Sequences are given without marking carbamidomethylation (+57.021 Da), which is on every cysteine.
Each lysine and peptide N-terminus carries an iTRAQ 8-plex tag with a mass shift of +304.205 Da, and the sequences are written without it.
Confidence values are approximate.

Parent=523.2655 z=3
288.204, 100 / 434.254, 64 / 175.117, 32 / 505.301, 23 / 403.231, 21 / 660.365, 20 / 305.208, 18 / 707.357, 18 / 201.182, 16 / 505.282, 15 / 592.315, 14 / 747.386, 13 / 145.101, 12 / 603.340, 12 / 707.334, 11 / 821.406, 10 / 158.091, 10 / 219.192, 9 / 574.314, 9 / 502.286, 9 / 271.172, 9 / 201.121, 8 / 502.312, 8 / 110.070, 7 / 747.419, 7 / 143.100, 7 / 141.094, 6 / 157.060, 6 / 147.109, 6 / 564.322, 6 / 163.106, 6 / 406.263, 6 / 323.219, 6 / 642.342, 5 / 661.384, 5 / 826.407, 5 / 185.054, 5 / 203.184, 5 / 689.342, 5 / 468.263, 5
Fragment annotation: 175.117 y1+; 288.204 y2+; 403.231 y3+; 603.340 y5+; 660.365 y6+; 747.386 y7+; 434.254 b1+; 505.301 b2+; 592.315 b3+; 707.357 b4+; 821.406 b5+; 158.091 y1-NH3+; 271.172 y2-NH3+; 574.314 b3-H2O+; 689.342 b4-H2O+; 406.263 a1+; 564.322 a3+
Best candidate: EASDNSGTVDLR - 99%
Modifications: only the fixed ones; Chemical formula: C56[13C]7H106N19[15N]O26; Calculated mass: 1566.7792 Da; Mass error: -2.9 ppm; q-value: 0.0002; Measured neutral mass: 1566.775 Da; Stretches of unproven order: T8-V9

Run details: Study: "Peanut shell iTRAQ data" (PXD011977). Species: Arachis hypogaea. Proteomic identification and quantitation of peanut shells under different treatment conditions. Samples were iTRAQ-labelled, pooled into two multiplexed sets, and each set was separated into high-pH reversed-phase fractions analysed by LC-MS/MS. Sample details: run type: fraction series; material: shell; extract: high-pH reversed-phase peptide fraction; itraq channels: mixed treatment conditions. Protease for the digest: trypsin. Instrument: TripleTOF 5600.